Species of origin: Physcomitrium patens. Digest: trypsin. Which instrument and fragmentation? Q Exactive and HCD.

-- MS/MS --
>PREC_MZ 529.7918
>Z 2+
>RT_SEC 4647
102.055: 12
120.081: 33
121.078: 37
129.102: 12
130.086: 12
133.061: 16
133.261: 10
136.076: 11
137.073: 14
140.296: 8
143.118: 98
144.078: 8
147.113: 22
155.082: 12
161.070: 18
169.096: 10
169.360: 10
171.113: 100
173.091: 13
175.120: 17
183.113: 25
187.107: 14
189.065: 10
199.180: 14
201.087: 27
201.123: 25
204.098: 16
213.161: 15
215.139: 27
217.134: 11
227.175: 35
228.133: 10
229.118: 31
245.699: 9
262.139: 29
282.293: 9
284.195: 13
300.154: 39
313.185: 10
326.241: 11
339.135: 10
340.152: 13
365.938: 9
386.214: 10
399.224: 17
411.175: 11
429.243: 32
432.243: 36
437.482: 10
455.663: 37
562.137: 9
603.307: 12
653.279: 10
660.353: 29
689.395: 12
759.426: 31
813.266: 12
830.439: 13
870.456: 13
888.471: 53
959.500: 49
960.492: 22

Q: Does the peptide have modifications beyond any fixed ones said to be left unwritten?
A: The answer is no.

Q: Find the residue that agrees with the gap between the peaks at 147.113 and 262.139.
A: Difference 115.026, in line with aspartate (D) (residue mass 115.027).

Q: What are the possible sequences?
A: VAEVEVAVDK
Estimated confidence: confident, 99%
Close rivals: n/a

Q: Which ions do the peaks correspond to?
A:
ion	m/z
b2	171.113
a2	143.118
y8	888.471
y9	959.500
b3	300.154
y4	432.243
y7	759.426
internal EV	229.118
y6	660.353
y2	262.139
internal AE	201.087
internal EV-CO	201.123
y1	147.113
b4	399.224
internal AE-CO	173.091
y8-H2O	870.456
y1-H2O	129.102
y1-NH3	130.086
imm(E)	102.055

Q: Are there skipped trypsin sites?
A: None present.

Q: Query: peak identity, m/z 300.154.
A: The ion at m/z 300.154 is b3, corresponding to the first 3 residues (VAE), charge 1+.

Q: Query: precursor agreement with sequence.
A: Computed m/z 529.7900, giving +3.3 ppm error.